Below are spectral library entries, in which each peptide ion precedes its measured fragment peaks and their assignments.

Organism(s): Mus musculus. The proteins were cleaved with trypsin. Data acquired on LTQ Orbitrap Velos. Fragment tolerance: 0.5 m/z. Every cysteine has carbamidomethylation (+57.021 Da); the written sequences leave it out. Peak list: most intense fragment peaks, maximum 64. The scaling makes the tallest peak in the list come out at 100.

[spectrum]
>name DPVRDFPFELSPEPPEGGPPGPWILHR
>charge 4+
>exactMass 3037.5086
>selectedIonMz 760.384
312.33=1
374.29=2
414.46=1
425.43=2
438.28=2
477.64=2
487.42=2
504.02=15 [y14+++]
504.74=3
521.30=3 [y4-NH3]
552.32=7 [b9++]
579.32=18 [y16+++]
580.19=8
608.62=16 [y17+++ or b10++]
609.54=6
618.20=10
643.38=5
652.52=28 [b11++]
653.52=6
702.92=4
707.22=5
727.34=3
730.14=6
731.26=2
800.88=2
809.17=1
811.15=2 [y15-H2O++]
812.00=2
820.19=3 [y15++]
868.75=100 [y16++]
869.61=43
870.65=3
912.25=26 [y17++]
913.12=11
946.58=3
968.81=6 [y18++]
974.64=3 [b8]
975.70=2
976.52=2
1033.14=3
1034.27=1
1066.51=1
1072.66=2 [y9]
1103.59=4 [b9]
1104.64=3 [b9 isotope]
1138.76=1
1186.62=1
1216.65=2 [b10]
1234.67=2
1235.59=3
1236.67=2
1303.74=2 [b11]
1304.65=6
1305.65=1
1530.43=1
Estimated confidence: 99%

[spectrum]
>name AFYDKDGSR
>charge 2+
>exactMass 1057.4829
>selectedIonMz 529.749
175.11=4 [y1]
176.15=2
191.12=22 [a2]
192.17=2
207.22=1
209.23=1
219.11=12 [b2]
220.20=1
221.17=5
226.06=6
233.15=3
234.19=1
235.24=1
240.26=1
242.34=2
244.27=4 [y2-H2O]
245.19=1
249.11=13
251.22=8
262.20=14 [y2]
279.18=5
281.88=8 [y5++]
319.28=39 [y3]
320.28=4
337.12=3
339.49=5
378.18=7
393.96=7
407.65=12
411.95=10 [y7-H2O++]
420.88=73 [y7++]
434.28=31 [y4]
485.49=12 [y8-H2O++]
489.38=11
494.38=48 [y8++]
501.33=6
502.41=100
503.44=17
562.33=40 [y5]
563.35=9 [y5 isotope]
564.22=30
582.22=10
590.30=14
595.53=12
650.99=10
653.56=19
660.00=42
660.99=8
677.37=44 [y6]
678.41=12 [y6 isotope]
740.35=14 [b6]
741.47=4 [b6 isotope]
753.43=23
754.45=10
755.47=4
814.50=3
815.51=2
822.50=2 [y7-H2O]
823.53=2
840.51=43 [y7]
841.45=14 [y7 isotope]
885.48=1
890.55=1
Estimated confidence: 99%

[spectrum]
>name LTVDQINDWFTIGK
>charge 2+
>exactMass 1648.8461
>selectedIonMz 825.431
246.22=9
296.27=11 [b3-H2O]
299.29=12 [y3-H2O]
405.19=7
418.40=22 [y4]
419.30=10
453.41=8
490.18=10
494.23=7
522.27=16
539.19=28
557.00=22
565.36=21 [y5]
598.62=10
607.03=14
625.63=13
653.45=16 [b6-NH3]
660.64=22
668.49=19
710.59=12
718.40=23 [y12++]
740.50=20
751.44=34 [y6]
783.82=15
784.64=17 [b7]
785.73=17
790.46=14
800.36=13
852.08=9
866.64=29 [y7]
867.62=19 [y7 isotope]
881.48=11 [b8-H2O]
891.62=12
963.59=19 [y8-NH3]
980.58=100 [y8]
981.62=28 [y8 isotope]
982.41=17
991.61=22
1017.23=13
1072.10=9
1081.16=15
1086.61=17
1093.77=52 [y9]
1125.59=15
1136.41=8
1151.18=9
1203.21=13
1204.58=13
1214.68=19 [b10-H2O]
1221.68=26 [y10]
1222.64=7 [y10 isotope]
1266.90=8
1301.86=8
1319.46=12
1333.59=13 [b11]
1336.75=23 [y11]
1337.72=17 [y11 isotope]
1411.89=8
1418.99=9
1429.92=21 [b12-NH3]
1436.83=9
1447.78=17
1474.77=6
1493.56=7
Estimated confidence: 99%

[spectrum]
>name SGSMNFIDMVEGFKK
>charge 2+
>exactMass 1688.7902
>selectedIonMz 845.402
275.40=4 [y2]
384.37=5
390.27=4
397.37=8
417.31=6
441.38=7
442.25=9
460.28=16 [b5-NH3]
479.37=28 [y4]
502.37=8
532.37=8
536.31=8
590.37=13 [y5-H2O]
606.34=13 [b6-H2O]
607.39=17 [b6-NH3 or y10++]
608.38=29 [y5]
624.41=12 [b6]
664.62=21 [y11++]
692.49=15
701.58=20
702.42=16
707.57=25 [y6]
759.79=20
773.68=25 [y13++]
774.56=24
775.57=30
783.48=41
793.18=21 [y14-H2O++]
818.63=23
896.64=16
907.45=40
914.63=52
915.70=77
916.78=20
953.60=100 [y8]
954.53=40 [y8 isotope]
996.90=45
997.83=45
1044.79=33
1046.81=21
1066.69=81 [y9]
1067.65=39 [y9 isotope]
1124.36=6
1128.36=17
1157.68=7
1176.77=7
1188.58=13
1199.74=6
1213.71=42 [y10]
1214.71=32 [y10 isotope]
1271.69=6
1272.76=13
1273.74=9
1311.77=6
1327.80=24 [y11]
1328.77=22 [y11 isotope]
1329.79=5
1335.70=7
1401.86=6
1415.71=4 [b13]
1420.53=4
1487.60=7
1488.76=10
1515.25=4
Estimated confidence: 99%